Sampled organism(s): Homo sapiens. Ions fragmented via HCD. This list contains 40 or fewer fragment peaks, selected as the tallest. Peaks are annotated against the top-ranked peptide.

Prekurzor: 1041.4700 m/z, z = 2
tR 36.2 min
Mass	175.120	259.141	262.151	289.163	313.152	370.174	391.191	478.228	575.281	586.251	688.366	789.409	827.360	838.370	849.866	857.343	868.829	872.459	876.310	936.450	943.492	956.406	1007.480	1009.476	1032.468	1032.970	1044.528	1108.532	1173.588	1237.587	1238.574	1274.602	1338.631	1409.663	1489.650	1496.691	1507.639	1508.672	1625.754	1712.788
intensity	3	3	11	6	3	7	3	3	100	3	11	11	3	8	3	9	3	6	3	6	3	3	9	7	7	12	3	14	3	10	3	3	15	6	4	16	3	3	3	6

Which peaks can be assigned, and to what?
y1 175.120, y2 262.151, y3 391.191, y4 478.228, y5 575.281, y6 688.366, y7 789.409, y8 936.450, y9 1007.480, y10 1108.532, y11 1237.587, y12 1338.631, y13 1409.663, y14 1496.691, y15 1625.754, y16 1712.788, b4 370.174, b6 586.251, b15 1507.639, y9-CH4SO 943.492, b9-H2O 827.360, b10-H2O 956.406, b15-H2O 1489.650, p-CH4SO(2+) 1009.476, p-H2O(2+) 1032.468, p-NH3(2+) 1032.970, int(PSQ) 313.152

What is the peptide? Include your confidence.
  GPSQSESATETAM[+15.9949]TLPSESR [0.99]